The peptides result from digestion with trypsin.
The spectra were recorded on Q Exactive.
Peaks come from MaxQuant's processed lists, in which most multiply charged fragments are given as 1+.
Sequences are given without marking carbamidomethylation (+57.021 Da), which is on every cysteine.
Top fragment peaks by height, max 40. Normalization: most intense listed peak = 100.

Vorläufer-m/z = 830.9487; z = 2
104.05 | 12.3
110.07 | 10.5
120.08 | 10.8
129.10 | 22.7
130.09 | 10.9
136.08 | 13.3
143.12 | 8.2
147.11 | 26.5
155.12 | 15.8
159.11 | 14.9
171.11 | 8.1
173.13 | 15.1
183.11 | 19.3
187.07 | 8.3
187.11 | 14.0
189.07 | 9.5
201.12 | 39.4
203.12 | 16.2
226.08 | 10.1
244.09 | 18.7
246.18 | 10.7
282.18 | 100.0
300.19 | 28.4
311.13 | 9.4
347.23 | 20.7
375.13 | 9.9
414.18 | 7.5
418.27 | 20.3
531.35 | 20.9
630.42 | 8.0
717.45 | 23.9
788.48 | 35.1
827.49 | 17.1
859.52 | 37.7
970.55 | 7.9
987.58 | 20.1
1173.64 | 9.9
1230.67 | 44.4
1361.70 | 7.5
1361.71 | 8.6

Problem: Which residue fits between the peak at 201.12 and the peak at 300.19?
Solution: Here the gap is 99.07, a match for valine (V) with its residue mass of 99.07.

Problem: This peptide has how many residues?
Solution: Peptide length = 17 residues.

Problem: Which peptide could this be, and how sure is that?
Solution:
* ISVMGGEQAASVLATVK (0.99)

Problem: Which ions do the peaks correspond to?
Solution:
m/z 104.05: imm M
m/z 129.10: y1-H2O
m/z 130.09: y1-NH3
m/z 147.11: y1
m/z 159.11: internal SV-CO
m/z 173.13: a2
m/z 183.11: b2-H2O
m/z 187.07: internal GE
m/z 187.11: internal SV
m/z 189.07: internal MG
m/z 201.12: b2
m/z 226.08: internal GGE-H2O
m/z 244.09: internal GGE
m/z 246.18: y2
m/z 282.18: b3-H2O
m/z 300.19: b3
m/z 347.23: y3
m/z 418.27: y4
m/z 531.35: y5
m/z 630.42: y6
m/z 717.45: y7
m/z 788.48: y8
m/z 859.52: y9
m/z 970.55: y10-NH3
m/z 987.58: y10
m/z 1173.64: y12
m/z 1230.67: y13
m/z 1361.71: y14

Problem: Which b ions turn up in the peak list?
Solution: b2 and b3.